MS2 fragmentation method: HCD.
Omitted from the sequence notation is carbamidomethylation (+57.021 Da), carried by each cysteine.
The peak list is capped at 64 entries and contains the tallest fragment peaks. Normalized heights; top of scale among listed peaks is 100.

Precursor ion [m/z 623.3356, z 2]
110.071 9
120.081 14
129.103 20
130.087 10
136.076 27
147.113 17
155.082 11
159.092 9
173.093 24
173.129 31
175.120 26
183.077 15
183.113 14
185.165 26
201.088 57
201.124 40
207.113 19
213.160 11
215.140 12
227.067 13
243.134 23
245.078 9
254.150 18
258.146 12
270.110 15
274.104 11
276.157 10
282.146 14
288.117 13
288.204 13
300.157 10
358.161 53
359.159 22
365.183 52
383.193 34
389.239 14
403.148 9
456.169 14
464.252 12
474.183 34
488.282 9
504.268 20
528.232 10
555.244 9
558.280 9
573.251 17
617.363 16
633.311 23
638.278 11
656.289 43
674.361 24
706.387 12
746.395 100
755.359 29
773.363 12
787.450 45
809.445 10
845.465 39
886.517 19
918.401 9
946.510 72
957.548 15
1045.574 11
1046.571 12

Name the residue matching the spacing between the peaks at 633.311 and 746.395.
The gap comes to 113.084. The residue that fits is leucine or isoleucine (L/I), residue mass 113.084.

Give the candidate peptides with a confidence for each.
EAVTVLEDLEK (prob. 0.99)

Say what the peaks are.
129.10 y1-H2O | 130.09 y1-NH3 | 147.11 y1 | 173.09 a2 | 183.08 b2-H2O | 201.09 b2 | 258.15 y2-H2O | 276.16 y2 | 282.15 b3-H2O | 300.16 b3 | 358.16 internal-LED | 365.18 y6-NH3++ | 383.19 b4-H2O | 389.24 y3 | 504.27 y4 | 633.31 y5 | 746.40 y6 | 845.47 y7 | 946.51 y8 | 1045.57 y9 | 1046.57 y9 isotope

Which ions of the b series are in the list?
b2 and b3.

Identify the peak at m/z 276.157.
m/z 276.157 is assigned as y2, that is, the last 2 residues (EK), charge 1+.

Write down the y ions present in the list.
y1, y2, y3, y4, y5, y6, y7, y8 and y9.